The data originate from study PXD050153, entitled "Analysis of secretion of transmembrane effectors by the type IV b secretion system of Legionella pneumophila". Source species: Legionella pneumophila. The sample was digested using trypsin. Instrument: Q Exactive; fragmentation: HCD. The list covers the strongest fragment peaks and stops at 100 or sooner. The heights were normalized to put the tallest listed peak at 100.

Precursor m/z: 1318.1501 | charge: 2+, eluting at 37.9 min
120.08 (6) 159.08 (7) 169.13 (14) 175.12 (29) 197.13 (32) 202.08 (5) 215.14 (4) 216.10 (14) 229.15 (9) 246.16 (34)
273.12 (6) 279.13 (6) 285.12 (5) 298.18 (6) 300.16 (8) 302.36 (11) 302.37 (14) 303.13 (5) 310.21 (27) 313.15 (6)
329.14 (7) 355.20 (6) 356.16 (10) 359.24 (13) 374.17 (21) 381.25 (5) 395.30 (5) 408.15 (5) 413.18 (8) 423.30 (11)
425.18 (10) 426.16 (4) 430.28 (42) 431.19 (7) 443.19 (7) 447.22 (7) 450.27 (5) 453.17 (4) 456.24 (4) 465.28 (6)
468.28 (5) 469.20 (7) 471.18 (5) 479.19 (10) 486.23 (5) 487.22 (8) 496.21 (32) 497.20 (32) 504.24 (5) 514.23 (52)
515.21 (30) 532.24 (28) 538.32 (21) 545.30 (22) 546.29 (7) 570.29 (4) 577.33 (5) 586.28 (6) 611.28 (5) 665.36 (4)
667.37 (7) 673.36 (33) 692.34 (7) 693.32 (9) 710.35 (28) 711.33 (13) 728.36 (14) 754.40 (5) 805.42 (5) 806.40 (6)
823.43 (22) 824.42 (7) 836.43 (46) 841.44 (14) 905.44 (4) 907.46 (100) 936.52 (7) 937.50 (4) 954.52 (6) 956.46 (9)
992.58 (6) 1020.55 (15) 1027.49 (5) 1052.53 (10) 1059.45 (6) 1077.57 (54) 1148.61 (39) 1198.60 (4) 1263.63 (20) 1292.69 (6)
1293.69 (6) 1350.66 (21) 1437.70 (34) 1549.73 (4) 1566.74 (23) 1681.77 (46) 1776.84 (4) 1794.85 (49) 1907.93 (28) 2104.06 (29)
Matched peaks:
y1 +R	175.12
y2 +A	246.16
y3 +I	359.24
y4 +A	430.28
y5 +D	545.30
y6 +Q	673.36
y7 +Y	836.43
y8 +A	907.46
y9 +I	1020.55
y10 +G	1077.57
y11 +A	1148.61
y12 +D	1263.63
y13 +S	1350.66
y14 +S	1437.70
y15 +E	1566.74
y16 +D	1681.77
y17 +L	1794.85
y18 +I	1907.93
y20 +PV	2104.06
y20^2	1052.53
b2 +AS	159.08
b3 +N	273.12
b4 +T	374.17
b5 +G	431.19
b6 +T	532.24
b8 +PV	728.36
b9 +I	841.44
b10 +L	954.52
b12 +DE	1198.60
y17-H2O	1776.84
b4-H2O	356.16
b5-H2O	413.18
b6-H2O	514.23
b6-NH3	515.21
b7-H2O	611.28
b8-H2O	710.35
b8-NH3	711.33
b9-H2O	823.43
b9-NH3	824.42
b10-H2O	936.52
b10-NH3	937.50
a6	504.24
int(PV-CO)	169.13
int(PV)	197.13
int(SN)	202.08
int(NT)	216.10
int(SNT-H2O)	285.12
int(TPV)	298.18
int(DAI)	300.16
int(SNT)	303.13
int(PVI)	310.21
int(GTPV)	355.20
int(PVIL)	423.30
int(PVILD)	538.32
int(PVILDE)	667.37
First choice: ASNTGTPVILDESSDAGIAYQDAIAR, probability 99%
Modified residues: none; Elemental formula: C111H179N31O43; Precursor mass error: +3.2 ppm; Matched intensity: 77%; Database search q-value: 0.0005; Organism: Legionella pneumophila; Observed mass: 2634.286 Da